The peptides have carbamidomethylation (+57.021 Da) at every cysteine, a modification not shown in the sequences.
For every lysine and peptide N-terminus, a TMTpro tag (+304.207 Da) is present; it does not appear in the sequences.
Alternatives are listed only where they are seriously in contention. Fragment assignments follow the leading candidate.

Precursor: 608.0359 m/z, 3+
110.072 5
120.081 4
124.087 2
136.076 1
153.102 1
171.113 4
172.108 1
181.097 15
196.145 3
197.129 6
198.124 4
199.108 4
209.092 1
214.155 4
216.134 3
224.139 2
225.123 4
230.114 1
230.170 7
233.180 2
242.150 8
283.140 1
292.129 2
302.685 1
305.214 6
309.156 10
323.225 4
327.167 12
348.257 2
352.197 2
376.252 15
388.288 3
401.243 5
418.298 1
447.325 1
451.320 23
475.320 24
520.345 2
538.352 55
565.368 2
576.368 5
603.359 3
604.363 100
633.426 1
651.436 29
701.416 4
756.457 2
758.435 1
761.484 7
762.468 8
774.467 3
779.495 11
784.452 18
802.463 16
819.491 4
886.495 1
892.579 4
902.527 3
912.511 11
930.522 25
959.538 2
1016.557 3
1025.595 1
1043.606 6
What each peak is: y1 at 451.320 | y2 at 538.352 | y3 at 651.436 | y4 at 779.495 | y5 at 892.579 | b1 at 376.252 | b2 at 475.320 | b3 at 604.363 | b4 at 701.416 | b5 at 802.463 | b6 at 930.522 | b7 at 1043.606 | y2-H2O at 520.345 | y3-H2O at 633.426 | y4-H2O at 761.484 | y4-NH3 at 762.468 | b5-H2O at 784.452 | b6-H2O at 912.511 | b7-H2O at 1025.595 | a1 at 348.257 | a2 at 447.325 | a3 at 576.368 | a5 at 774.467 | a6 at 902.527 | internal PT-CO at 171.113 | internal PT-H2O at 181.097 | internal PT at 199.108 | internal QI-CO at 214.155 | internal TQ at 230.114 | internal QI at 242.150 | internal PTQ-H2O at 309.156 | internal PTQ at 327.167 | intact tag at 305.214
Likeliest peptide: AVEPTQIQLSK
Confidence: confident, 99%
PTMs: only the fixed ones; Monoisotopic mass: 1821.0857 Da; Precursor mass error: +0.1 ppm; Bonds covered: 10 of 10; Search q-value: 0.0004; Protein match: Dystrophin-like (LOC103062955, A0A9F5MVI1); Organism: Python bivittatus; Measured neutral mass: 1821.086 Da; Order not shown by the fragments: none

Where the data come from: organism=Python bivittatus. Conditions of this sample: material: heart ventricle tissue; mixed: pooled feeding timepoints (TMT multiplex). Digestion was done with trypsin. The instrument in this experiment was Q Exactive HF-X. Fragment peaks have been charge-reduced to 1+ wherever their charge could be determined.